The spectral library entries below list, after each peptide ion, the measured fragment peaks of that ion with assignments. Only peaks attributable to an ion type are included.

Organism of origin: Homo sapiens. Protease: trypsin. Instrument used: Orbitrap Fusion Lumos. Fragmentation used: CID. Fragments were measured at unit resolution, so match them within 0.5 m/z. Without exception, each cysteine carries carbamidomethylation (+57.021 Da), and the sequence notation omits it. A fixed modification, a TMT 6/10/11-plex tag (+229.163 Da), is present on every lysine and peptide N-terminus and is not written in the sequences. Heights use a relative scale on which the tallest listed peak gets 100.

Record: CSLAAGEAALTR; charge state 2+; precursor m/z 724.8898
661.4: 100 b4, 662.3: 6 b4+i, 1060.6: 5 b9, 918.4: 3 b7
531.4: 2 y5, 590.2: 2 b3, 1061.5: 1 b9+i
How sure: 99%